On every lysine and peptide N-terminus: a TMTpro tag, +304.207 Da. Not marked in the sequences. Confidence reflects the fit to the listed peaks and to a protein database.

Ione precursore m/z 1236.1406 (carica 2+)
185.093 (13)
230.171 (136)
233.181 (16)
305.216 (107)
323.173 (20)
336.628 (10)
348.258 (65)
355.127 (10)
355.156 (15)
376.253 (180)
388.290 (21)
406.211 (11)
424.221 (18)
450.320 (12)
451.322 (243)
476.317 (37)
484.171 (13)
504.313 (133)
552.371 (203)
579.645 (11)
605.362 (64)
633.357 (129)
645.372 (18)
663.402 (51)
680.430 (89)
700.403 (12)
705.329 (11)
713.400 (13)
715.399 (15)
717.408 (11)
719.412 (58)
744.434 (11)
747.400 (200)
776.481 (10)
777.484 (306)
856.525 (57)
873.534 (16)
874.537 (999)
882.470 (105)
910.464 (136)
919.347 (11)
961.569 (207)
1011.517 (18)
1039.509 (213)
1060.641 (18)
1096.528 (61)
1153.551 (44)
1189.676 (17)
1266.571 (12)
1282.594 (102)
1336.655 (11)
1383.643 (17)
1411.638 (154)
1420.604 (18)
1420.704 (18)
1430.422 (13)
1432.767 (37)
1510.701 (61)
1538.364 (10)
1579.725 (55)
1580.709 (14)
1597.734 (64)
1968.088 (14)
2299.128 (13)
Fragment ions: 874.537: y5 | 777.484: y4 | 451.322: y1 | 1039.509: b6 | 961.569: y6 | 552.371: y2 | 747.400: b4 | 376.253: b1 | 1411.638: b10 | 910.464: b5 | 504.313: b2 | 633.357: b3 | 305.216: tag ion | 882.470: a5 | 1282.594: b9 | 680.430: y3 | 348.258: a1 | 605.362: a3 | 1597.734: b12 | 1096.528: b7 | 1510.701: b11 | 856.525: y5-18 | 1579.725: b12-18 | 663.402: y3-17 | 1153.551: b8 | 1432.767: y11 | 476.317: a2 | 323.173: int(PPQ) | 1011.517: a6 | 1060.641: y7 | 424.221: int(PPQT) | 1383.643: a10 | 1189.676: y8 | 1580.709: b12-17 | 185.093: int(SP)
Match: AQENYEGGEEVSPPQTK - 0.99
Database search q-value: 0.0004
From protein: Ubiquitin carboxyl-terminal hydrolase 9X (Usp9x, P70398)
Position in protein: 2536-2552
Order not shown by the fragments: none

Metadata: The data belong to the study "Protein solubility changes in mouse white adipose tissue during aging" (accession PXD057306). Species of origin: Mus musculus. Recorded for this sample: run type: fraction series; material: white adipose tissue; fraction: basic pH reverse phase fraction 12. Protease used: trypsin. Fragmentation: HCD; instrument: Q Exactive HF.